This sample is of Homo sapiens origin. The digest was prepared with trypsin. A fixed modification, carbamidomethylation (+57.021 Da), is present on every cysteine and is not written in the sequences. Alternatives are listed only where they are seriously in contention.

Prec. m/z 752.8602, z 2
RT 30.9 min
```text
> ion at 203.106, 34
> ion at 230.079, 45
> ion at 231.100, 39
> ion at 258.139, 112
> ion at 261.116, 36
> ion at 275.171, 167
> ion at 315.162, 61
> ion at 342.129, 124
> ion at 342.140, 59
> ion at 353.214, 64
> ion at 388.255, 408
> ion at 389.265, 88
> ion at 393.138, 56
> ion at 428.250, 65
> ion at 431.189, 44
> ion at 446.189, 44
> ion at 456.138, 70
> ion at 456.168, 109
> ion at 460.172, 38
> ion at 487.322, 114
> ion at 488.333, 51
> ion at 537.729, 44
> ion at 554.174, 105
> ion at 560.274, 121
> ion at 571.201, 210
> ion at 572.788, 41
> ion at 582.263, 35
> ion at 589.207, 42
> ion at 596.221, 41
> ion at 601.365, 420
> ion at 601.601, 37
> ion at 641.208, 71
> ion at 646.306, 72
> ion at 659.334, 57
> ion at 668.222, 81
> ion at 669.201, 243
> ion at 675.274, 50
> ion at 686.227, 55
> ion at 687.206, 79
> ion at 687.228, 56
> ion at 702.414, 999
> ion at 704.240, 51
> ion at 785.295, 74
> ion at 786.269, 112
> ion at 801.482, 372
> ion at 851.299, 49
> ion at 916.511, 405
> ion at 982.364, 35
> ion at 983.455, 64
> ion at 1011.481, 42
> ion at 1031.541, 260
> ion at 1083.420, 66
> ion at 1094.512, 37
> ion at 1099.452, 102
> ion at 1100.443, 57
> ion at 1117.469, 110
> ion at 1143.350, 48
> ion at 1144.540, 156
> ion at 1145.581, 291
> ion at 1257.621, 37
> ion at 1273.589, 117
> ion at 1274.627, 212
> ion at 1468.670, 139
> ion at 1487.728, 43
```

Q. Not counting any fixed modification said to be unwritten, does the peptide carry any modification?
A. No.

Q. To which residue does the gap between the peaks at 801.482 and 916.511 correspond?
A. Taking the difference yields 115.029, in agreement with aspartate (D), residue mass 115.027.

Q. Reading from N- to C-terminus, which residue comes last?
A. Lysine [K].

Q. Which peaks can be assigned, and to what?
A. 275.171 = y2+ +QK | 388.255 = y3+ +I | 487.322 = y4+ +V | 601.365 = y5+ +N | 702.414 = y6+ +T | 801.482 = y7+ +V | 916.511 = y8+ +D | 1031.541 = y9+ +D | 1145.581 = y10+ +N | 1274.627 = y11+ +E | 231.100 = b2+ +ET | 589.207 = b5+ +END | 704.240 = b6+ +D | 1117.469 = b10+ | 1257.621 = y11-NH3+ | 342.129 = b3-H2O+ | 456.168 = b4-H2O+ | 571.201 = b5-H2O+ | 686.227 = b6-H2O+ | 687.206 = b6-NH3+ | 785.295 = b7-H2O+ | 786.269 = b7-NH3+ | 1099.452 = b10-H2O+ | 1100.443 = b10-NH3+ | 203.106 = a2+ | 230.079 = int(ND) | 428.250 = int(TNVI)

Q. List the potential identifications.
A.
1. ETENDDVTNVIQK (0.99)

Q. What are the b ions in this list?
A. b2, b5, b6 and b10.

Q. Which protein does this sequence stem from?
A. Importin-8 (IPO8, O15397), residues 553 to 565.

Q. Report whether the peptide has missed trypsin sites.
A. No missed sites.